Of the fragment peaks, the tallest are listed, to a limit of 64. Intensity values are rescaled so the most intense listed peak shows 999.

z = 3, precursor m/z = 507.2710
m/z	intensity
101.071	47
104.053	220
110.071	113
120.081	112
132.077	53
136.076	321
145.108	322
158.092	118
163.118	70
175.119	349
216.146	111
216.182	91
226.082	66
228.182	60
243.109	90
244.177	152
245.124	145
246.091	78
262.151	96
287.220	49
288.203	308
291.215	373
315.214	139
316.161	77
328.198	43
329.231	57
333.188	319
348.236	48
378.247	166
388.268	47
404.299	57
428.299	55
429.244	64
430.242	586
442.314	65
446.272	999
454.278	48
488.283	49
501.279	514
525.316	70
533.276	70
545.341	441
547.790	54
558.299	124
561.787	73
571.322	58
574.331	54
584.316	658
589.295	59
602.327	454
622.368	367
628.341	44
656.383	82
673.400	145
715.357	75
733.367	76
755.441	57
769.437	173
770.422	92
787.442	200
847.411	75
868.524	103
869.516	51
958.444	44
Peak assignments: 175.119: y_1 | 262.151: y_2 | 333.188: y_3 | 446.272: y_4 | 545.341: y_5 | 673.400: y_6 | 787.442: y_7 | 216.146: b_1 | 315.214: b_2 | 430.242: b_3 | 501.279: b_4 | 602.327: b_5 | 733.367: b_6 | 847.411: b_7 | 158.092: y_1-NH3 | 245.124: y_2-NH3 | 316.161: y_3-NH3 | 429.244: y_4-NH3 | 328.198: y_6-H2O²⁺ | 769.437: y_7-H2O | 770.422: y_7-NH3 | 584.316: b_5-H2O | 715.357: b_6-H2O | 958.444: b_8-NH3 | 287.220: a_2 | 574.331: a_5 | 243.109: NQ internal | 246.091: MN internal | 101.071: immonium Q | 104.053: immonium M | 145.108: cleaved tag
Best candidate: (+144.10)-AVDATMNQVLASR [99%]
Chemical formula: C60[13C]3H110N19[15N]O21S
Mass error: -2.3 ppm
Explained intensity: 66%
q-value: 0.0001
Organism: Mus musculus
Cleavage: one end was not made by the enzyme
Order not fixed by the main ion series: none

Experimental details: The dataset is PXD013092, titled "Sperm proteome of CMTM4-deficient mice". Organism: Mus musculus. Sample details: material: sperm; itraq mix: Cmtm4 knockout and wild type. The sample was digested using trypsin. The spectra were recorded on Q Exactive.